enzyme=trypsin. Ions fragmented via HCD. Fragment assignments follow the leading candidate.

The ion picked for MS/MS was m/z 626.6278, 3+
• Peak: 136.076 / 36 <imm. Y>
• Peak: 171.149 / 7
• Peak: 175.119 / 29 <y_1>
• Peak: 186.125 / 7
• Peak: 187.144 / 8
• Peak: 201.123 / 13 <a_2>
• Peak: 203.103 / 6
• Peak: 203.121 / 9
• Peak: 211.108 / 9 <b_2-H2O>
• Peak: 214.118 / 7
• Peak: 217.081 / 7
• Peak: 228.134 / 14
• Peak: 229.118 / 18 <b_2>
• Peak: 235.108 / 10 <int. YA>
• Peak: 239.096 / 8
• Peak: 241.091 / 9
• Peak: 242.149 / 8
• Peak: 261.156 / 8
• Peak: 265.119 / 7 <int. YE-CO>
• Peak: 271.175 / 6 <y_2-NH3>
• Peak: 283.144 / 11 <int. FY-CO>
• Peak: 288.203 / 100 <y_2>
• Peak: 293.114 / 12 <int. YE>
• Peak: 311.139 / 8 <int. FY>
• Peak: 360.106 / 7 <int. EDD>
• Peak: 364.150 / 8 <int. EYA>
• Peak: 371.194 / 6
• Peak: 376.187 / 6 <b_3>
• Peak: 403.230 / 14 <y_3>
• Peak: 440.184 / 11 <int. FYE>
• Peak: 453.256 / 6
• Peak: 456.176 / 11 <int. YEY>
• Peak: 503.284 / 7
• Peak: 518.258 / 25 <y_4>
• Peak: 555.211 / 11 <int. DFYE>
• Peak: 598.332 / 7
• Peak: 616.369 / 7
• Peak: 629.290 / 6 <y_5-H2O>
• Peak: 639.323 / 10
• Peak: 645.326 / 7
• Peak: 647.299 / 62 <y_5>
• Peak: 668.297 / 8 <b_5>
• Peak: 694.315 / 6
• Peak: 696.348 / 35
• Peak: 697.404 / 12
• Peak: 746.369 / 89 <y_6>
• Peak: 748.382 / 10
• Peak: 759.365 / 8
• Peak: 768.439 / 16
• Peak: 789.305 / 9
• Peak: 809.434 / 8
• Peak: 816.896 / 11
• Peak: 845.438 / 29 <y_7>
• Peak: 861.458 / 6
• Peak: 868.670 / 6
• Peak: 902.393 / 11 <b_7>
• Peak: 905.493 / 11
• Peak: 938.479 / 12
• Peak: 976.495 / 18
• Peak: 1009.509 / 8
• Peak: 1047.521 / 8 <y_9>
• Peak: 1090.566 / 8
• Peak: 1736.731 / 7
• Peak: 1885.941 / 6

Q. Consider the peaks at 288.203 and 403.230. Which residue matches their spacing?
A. The step is 115.027; aspartate (D) has residue mass 115.027 and matches it.

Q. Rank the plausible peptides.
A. LDFYEYAMVVEDDLR (prob. 0.99)
Probable co-eluting peptide: VQQTDSQNAHAVFYLR, 3+, precursor 626.32. Ions: 228.134 b_2; 598.332 y_4; 697.404 y_5; 768.439 y_6; 905.493 y_7